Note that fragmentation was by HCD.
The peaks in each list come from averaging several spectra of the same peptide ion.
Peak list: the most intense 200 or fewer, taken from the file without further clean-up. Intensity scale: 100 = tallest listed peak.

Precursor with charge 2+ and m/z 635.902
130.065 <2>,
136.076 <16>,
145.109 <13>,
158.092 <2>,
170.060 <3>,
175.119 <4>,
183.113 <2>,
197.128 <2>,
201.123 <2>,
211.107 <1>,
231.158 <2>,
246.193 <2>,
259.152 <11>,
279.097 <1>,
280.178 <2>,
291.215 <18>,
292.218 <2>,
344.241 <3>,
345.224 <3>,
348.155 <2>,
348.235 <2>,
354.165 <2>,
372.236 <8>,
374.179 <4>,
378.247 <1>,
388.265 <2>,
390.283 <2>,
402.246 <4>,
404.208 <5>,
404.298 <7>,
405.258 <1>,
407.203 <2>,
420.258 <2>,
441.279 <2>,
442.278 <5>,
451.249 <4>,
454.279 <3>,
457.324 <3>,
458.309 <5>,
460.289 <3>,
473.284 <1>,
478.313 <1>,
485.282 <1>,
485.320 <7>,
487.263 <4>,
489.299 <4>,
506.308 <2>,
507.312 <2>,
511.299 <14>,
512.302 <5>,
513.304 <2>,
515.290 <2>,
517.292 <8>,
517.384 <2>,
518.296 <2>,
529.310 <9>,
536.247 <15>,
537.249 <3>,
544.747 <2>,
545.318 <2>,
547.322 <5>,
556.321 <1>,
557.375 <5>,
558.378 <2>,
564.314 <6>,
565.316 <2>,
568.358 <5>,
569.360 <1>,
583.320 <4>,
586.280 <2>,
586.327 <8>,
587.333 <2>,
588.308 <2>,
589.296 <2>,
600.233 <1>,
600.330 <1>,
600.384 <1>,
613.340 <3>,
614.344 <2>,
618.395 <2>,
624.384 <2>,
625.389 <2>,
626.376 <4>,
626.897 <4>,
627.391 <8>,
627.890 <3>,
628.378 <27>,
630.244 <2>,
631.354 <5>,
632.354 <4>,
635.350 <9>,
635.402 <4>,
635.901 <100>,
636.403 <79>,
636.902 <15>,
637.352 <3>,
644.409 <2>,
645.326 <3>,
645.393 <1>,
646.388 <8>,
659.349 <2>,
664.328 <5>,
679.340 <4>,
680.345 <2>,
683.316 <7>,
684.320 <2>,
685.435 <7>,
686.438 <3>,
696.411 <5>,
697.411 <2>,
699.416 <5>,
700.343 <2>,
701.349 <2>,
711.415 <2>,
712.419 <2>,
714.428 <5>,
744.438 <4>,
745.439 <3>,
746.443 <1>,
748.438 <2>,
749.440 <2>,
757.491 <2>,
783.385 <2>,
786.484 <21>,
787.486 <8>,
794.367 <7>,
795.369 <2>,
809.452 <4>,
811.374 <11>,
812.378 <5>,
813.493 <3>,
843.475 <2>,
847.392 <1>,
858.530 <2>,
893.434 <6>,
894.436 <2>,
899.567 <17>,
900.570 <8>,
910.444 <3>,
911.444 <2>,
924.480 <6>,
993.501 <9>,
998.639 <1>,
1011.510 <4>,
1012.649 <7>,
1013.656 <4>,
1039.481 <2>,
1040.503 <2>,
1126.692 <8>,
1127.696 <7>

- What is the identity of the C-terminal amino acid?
  It is arginine (R).

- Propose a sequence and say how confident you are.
  [iTRAQ4plex]-NILTQVLGIR (prob. 0.99)

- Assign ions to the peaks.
  145.109 whole tag, 158.092 y1-NH3, 175.119 y1, 231.158 a1, 259.152 b1, 344.241 a2, 345.224 y3, 372.236 b2, 441.279 y4-NH3, 457.324 a3, 458.309 y4, 485.320 b3, 557.375 y5, 558.378 y5 isotope, 568.358 b4-H2O, 569.360 b4-H2O isotope, 626.897 prec-H2O 2+, 627.391 prec-NH3 2+, 627.890 prec-NH3 2+ isotope, 635.901 prec 2+, 636.403 prec 2+ isotope, 636.902 prec 2+ 2nd isotope, 685.435 y6, 686.438 a5, 696.411 b5-H2O, 697.411 b5-H2O isotope, 714.428 b5, 786.484 y7, 787.486 y7 isotope, 813.493 b6, 899.567 y8, 900.570 y8 isotope, 1012.649 y9, 1013.656 y9 isotope